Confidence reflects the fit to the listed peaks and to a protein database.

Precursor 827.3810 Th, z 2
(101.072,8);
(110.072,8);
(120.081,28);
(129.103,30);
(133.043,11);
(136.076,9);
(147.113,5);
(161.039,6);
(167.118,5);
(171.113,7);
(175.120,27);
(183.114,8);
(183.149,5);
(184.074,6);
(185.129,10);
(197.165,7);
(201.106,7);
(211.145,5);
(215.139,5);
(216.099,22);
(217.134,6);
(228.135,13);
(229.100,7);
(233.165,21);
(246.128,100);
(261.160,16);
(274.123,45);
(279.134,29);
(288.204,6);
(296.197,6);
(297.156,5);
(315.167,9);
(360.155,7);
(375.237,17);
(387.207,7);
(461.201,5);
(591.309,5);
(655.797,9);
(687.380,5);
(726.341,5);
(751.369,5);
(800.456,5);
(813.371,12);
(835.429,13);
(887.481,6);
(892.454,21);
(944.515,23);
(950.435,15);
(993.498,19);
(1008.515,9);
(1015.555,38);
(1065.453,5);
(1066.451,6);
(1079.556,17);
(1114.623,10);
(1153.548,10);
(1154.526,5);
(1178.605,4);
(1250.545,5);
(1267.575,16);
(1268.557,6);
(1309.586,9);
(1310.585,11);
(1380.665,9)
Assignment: C(+57.02)IINC(+57.02)TGPFTDSIR, probability 90%
Calculated mass: 1652.7651 Da
Precursor error: -10.6 ppm
Backbone bonds with an ion: 10 of 13
From protein: glycerol-3-phosphate dehydrogenase (NCU05454, F5HHQ6)
Residues: 298-311
Taxon: Neurospora crassa
Order not shown by the fragments: C1-I2, P8-F9, T10-D11
Peak labels: a2 = 246.128, b2 = 274.123, imm F = 120.081, y1 = 175.120, y8 = 892.454, y9 = 993.498, y3 = 375.237, y11 = 1267.575, y7 = 835.429, internal IN = 228.135, a1 = 133.043, y10 = 1153.548, y12 = 1380.665, b3 = 387.207, y2 = 288.204, y5 = 591.309, y11-NH3 = 1250.545, internal PFTD = 461.201

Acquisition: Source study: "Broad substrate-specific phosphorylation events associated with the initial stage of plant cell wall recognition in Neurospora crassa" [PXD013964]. Species: Neurospora crassa. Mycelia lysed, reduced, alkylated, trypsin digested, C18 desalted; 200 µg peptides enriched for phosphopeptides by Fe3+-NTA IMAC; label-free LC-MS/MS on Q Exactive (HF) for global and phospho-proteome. The peptides result from digestion with trypsin.